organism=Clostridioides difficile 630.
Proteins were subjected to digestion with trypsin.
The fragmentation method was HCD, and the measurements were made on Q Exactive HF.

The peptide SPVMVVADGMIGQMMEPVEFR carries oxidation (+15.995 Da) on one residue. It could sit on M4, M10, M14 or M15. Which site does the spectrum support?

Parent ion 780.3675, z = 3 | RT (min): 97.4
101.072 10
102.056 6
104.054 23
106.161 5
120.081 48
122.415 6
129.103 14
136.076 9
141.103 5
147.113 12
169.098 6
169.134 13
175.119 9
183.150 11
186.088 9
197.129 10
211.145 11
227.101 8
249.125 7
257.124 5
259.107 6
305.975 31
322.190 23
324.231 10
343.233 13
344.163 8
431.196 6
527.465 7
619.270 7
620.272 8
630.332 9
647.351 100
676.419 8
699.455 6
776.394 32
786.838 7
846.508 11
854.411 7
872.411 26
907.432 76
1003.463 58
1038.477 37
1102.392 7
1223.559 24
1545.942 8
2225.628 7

The modified residue is M4: SPVM(+15.99)VVADGMIGQMMEPVEFR. Ion(s) b4 at 431.196 and b9 at 872.411: match for M4, no match for M10. Compatible with b9 at 872.411, b10 at 1003.463 and y8 at 1038.477: M4. Not compatible: M14. Checked against y7 at 907.432, b10 at 1003.463 and y8 at 1038.477: M4 fits, no fit for M15.

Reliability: secure, 99%
Fragment ions: 175.119 y1, 322.190 y2, 647.351 y5, 776.394 y6, 907.432 y7, 1038.477 y8, 1223.559 y10, 431.196 b4, 872.411 b9, 1003.463 b10, 630.332 y5-NH3, 854.411 b9-H2O, 169.134 internal PV-CO, 186.088 internal GQ, 197.129 internal PV, 227.101 internal EP, 344.163 internal PVM(+15.99), 101.072 imm Q, 102.056 imm E, 104.054 imm M, 120.081 imm F